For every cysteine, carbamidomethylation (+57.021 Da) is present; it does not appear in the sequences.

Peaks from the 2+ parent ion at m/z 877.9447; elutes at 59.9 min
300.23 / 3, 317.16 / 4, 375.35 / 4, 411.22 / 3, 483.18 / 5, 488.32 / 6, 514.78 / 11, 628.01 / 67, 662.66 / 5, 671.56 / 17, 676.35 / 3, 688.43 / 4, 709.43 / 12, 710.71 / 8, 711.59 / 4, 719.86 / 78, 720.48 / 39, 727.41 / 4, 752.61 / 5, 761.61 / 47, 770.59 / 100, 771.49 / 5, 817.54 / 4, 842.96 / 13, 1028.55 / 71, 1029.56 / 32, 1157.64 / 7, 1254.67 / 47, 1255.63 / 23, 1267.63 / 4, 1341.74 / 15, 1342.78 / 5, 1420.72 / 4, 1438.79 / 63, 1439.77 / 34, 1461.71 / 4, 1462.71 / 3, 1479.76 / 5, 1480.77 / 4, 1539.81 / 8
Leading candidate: SQTPSPEPNETVLVEK [very high]
Modified residues: none
Share of listed intensity explained: 89%
Measured neutral mass: 1753.875 Da
Annotated peaks:
300.23  b3-17
317.16  b3
375.35  y3
483.18  b5-18
488.32  y4
514.78  y9^2+
628.01  y11^2+
671.56  y12^2+
688.43  y6
709.43  b7-18
719.86  y13^2+
727.41  b7
761.61  y14-18^2+
770.59  y14^2+
817.54  y7
1028.55  y9
1029.56  y9 isotope
1157.64  y10
1254.67  y11
1255.63  y11 isotope
1267.63  b12
1341.74  y12
1342.78  y12 isotope
1420.72  y13-18
1438.79  y13
1439.77  y13 isotope
1461.71  b14-18
1479.76  b14
1480.77  b14 isotope
1539.81  y14

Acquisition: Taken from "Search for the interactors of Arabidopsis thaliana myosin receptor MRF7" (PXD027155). The sample originates from Arabidopsis thaliana. Sample details: strain: Col-0; material: whole seedlings; genotype: overexpression of GFP-ΔMRF7 (lacking DUF593); treatment: GFP-Trap pull-down; time: 2 weeks; medium: half-strength MS agar; extract: GFP-Trap co-immunoprecipitate, in-gel trypsin digest. For digestion, trypsin was used. Data were collected with CID fragmentation on LTQ Orbitrap Velos. Fragment m/z values are accurate only to about 0.5.